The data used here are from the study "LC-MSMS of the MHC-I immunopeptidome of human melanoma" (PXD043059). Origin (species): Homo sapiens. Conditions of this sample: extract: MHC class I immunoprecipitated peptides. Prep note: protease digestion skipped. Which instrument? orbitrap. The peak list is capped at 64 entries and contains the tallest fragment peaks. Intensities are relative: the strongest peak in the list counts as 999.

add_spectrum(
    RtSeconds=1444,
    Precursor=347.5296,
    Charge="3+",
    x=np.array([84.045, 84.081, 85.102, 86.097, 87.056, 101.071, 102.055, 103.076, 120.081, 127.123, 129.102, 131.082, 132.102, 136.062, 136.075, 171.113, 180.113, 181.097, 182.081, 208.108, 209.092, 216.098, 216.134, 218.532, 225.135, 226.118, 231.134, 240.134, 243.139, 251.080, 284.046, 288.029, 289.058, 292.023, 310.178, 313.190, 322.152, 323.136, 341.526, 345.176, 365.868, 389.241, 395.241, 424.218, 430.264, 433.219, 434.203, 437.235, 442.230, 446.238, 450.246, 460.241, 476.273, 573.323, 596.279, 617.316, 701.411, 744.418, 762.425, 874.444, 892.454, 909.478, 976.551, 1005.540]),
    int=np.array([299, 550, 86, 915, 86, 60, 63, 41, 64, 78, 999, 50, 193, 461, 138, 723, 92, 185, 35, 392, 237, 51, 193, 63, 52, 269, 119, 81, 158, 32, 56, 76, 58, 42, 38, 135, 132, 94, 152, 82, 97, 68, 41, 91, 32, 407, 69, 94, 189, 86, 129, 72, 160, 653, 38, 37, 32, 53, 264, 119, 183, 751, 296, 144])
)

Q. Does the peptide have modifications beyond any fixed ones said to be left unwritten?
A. No.

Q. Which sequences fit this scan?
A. QPNKPSKEL, 99%

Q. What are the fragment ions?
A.
132.102  y1
389.241  y3
476.273  y4
573.323  y5
701.411  y6
226.118  b2
909.478  b8
208.108  b2-H2O
209.092  b2-NH3
322.152  b3-H2O
323.136  b3-NH3
450.246  b4-H2O
762.425  b7-H2O
892.454  b8-NH3
446.238  b8-H2O(2+)
101.071  a1
341.526  parent-H2O(3+)
216.134  internal-SK
345.176  internal-SKE
442.230  internal-PSKE
84.045  Imm-E-H2O
84.081  Imm-K-NH3
86.097  Imm-L/I
87.056  Imm-N
102.055  Imm-E

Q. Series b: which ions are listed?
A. b2 and b8.

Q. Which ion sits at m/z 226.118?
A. It is b2 at m/z 226.118: the first 2 residues (QP), charge 1+.

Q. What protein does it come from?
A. Protein SDA1 homolog (SDAD1, Q9NVU7), residues 48 to 56.